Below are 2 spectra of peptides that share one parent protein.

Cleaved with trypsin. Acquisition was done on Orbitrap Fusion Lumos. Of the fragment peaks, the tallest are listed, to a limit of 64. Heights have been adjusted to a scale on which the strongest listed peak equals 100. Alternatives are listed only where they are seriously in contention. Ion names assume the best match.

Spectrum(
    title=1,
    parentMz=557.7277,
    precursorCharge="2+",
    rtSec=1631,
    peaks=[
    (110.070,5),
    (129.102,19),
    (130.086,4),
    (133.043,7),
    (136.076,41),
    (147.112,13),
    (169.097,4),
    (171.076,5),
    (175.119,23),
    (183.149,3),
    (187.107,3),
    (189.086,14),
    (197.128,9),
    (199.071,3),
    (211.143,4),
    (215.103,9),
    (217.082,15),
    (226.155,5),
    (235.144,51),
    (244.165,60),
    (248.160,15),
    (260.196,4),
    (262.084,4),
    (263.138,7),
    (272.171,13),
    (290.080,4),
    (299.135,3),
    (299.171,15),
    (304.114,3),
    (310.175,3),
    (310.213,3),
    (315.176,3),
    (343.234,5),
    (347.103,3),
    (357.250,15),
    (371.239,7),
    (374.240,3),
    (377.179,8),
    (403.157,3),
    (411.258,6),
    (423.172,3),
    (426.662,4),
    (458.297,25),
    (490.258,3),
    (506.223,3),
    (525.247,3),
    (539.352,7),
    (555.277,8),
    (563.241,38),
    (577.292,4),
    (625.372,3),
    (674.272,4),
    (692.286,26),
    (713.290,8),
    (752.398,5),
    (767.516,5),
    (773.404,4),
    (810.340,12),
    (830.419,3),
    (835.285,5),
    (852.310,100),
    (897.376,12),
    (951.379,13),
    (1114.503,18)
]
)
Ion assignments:
  175.119 y1
  377.179 y3
  506.223 y4
  563.241 y5
  692.286 y6
  852.310 y7
  426.662 y7++
  951.379 y8
  263.138 b2
  423.172 b3
  674.272 y6-H2O
  835.285 y7-NH3
  235.144 a2
  189.086 int. ES-CO
  199.071 int. ES-H2O
  217.082 int. ES
  262.084 int. C(+57.02)E-CO
  290.080 int. C(+57.02)E
  347.103 int. C(+57.02)EG
  133.043 imm(C(cam))
  136.076 imm(Y)
Call: YVC(+57.02)EGESDR
ID confidence: firm, 99%
Competing matches: -

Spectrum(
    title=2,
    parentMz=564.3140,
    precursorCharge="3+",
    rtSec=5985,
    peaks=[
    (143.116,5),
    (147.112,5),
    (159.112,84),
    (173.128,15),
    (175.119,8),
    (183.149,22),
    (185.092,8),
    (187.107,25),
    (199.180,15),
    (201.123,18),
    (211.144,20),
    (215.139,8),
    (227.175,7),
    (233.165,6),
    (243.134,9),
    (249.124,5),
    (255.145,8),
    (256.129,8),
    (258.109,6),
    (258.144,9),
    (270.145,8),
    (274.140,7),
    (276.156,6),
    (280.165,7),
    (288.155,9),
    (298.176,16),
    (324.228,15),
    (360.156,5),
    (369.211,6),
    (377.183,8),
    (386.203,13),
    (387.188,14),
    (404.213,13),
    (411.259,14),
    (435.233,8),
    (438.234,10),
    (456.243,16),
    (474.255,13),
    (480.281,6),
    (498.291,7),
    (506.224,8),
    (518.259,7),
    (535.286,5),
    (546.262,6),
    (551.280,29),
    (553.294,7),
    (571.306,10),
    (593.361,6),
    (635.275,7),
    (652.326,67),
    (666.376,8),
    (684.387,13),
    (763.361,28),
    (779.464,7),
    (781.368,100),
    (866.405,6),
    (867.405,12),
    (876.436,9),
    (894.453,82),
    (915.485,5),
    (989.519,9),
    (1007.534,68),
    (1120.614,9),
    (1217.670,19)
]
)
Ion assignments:
  147.112 y1
  276.156 y2
  404.213 y3
  551.280 y4
  652.326 y5
  781.368 y6
  894.453 y7
  1007.534 y8
  1120.614 y9
  1217.670 y10
  187.107 b2
  274.140 b3
  474.255 b5
  571.306 b6
  684.387 b7
  258.144 y2-H2O
  386.203 y3-H2O
  387.188 y3-NH3
  763.361 y6-H2O
  876.436 y7-H2O
  989.519 y8-H2O
  256.129 b3-H2O
  369.211 b4-H2O
  456.243 b5-H2O
  553.294 b6-H2O
  666.376 b7-H2O
  779.464 b8-H2O
  159.112 a2
  173.128 int. SL-CO
  183.149 int. PI-CO
  185.092 int. SP
  199.180 int. IL-CO
  201.123 int. SL
  211.144 int. PI
  215.139 int. IE-CO
  227.175 int. IL
  243.134 int. IE
  249.124 int. TF
  258.109 int. QE
  270.145 int. SLS-H2O
  280.165 int. LSP-H2O
  288.155 int. SLS
  298.176 int. LSP
  324.228 int. PIL
  377.183 int. TFQ
  411.259 int. LSPI
  506.224 int. ETFQ
Call: SVSLSPILIETFQEK
ID confidence: firm, 99%
Competing matches: -

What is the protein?
Peptidase S1 domain-containing protein (g.11980, A0A1B6F8I6, Cuerna arida).

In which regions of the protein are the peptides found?
YVCEGESDR (294-302), SVSLSPILIETFQEK (549-563).

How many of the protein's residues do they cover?
Of the 615 residues in the protein, the peptides cover 24, or 4%.